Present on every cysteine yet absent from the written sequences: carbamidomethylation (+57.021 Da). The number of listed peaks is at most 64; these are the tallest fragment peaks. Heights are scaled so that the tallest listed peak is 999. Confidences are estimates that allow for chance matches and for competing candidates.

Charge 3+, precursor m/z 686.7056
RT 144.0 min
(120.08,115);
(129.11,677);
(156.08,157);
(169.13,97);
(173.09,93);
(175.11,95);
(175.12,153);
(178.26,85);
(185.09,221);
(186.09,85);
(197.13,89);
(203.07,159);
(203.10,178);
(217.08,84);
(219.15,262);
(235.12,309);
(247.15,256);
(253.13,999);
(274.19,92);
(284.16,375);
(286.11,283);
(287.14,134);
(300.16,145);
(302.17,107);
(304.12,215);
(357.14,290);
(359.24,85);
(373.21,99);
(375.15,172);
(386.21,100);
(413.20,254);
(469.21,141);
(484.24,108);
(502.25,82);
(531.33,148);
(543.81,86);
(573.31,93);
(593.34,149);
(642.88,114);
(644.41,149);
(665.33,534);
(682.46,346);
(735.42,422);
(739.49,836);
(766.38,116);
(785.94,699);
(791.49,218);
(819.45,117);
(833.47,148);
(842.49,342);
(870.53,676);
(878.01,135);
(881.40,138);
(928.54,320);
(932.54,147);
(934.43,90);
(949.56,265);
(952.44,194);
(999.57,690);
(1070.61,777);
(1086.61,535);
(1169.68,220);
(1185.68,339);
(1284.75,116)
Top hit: SDTALTGQVVSAHFLGSVIR
Conf.: 0.99
Lower-ranked matches: -
PTMs: none
Chemical formula: C90H148N26O29
Precursor error: +2.1 ppm
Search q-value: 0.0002
From protein: Probable ABC transporter, ATP-binding protein (RHE_CH02893, Q2K675)
Position in protein: 291-310
Neutral mass: 2057.095 Da
Explained peaks: 175.12 = y1 | 531.33 = y5 | 644.41 = y6 | 791.49 = y7 | 928.54 = y8 | 999.57 = y9 | 1086.61 = y10 | 543.81 = y10(2+) | 1185.68 = y11 | 593.34 = y11(2+) | 1284.75 = y12 | 642.88 = y12(2+) | 735.42 = y14(2+) | 785.94 = y15(2+) | 842.49 = y16(2+) | 878.01 = y17(2+) | 203.07 = b2 | 304.12 = b3 | 375.15 = b4 | 286.11 = b3-H2O | 357.14 = b4-H2O | 287.14 = internal-TGQ | 386.21 = internal-TGQV | 120.08 = F immonium
Probably co-isolated: TTVAEMGPLLLAR, charge 2, m/z 686.39; its peaks: 203.10 = b2 | 302.17 = b3 | 359.24 = y3 | 373.21 = b4 | 502.25 = b5 | 682.46 = y6 | 739.49 = y7 | 870.53 = y8 | 1070.61 = y10 | 1169.68 = y11

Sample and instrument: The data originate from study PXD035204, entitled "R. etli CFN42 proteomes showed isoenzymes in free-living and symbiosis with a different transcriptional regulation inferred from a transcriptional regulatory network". The analysed material came from Rhizobium etli CFN 42. Comparative proteomics of Rhizobium etli CFN42 grown free-living for 6 h in ammonium-succinate minimal medium versus bacteroids isolated from Phaseolus vulgaris nodules at 18 days post-inoculation. Protein profiles were used to identify condition-specific isoenzymes and to infer transcriptional regulatory networks for each state. Conditions of this sample: strain: CFN42; material: bacteroids from root nodules; setting: symbiosis with Phaseolus vulgaris; time: 18 days post-inoculation. Digest: trypsin. For these measurements the instrument was LTQ and fragmentation was done by HCD.